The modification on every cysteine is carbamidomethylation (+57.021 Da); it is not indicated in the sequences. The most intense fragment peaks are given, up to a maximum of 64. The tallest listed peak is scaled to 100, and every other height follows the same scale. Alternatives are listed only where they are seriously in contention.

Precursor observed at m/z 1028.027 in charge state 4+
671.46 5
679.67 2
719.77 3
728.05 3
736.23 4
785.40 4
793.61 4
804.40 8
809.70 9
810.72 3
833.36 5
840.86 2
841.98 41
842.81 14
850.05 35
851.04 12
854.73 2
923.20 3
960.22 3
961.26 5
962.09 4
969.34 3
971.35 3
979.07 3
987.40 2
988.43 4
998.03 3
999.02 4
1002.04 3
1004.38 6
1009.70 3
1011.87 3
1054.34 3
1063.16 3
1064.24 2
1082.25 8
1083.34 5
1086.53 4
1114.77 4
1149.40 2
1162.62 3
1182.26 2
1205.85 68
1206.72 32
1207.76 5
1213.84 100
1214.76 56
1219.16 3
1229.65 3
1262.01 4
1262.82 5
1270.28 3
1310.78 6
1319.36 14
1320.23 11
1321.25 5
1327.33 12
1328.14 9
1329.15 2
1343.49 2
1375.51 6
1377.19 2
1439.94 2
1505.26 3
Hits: none found
Observed mass: 4108.079 Da

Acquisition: Digest: trypsin. Frag. method: CID. The fragment scans are low resolution (about ±0.5 m/z).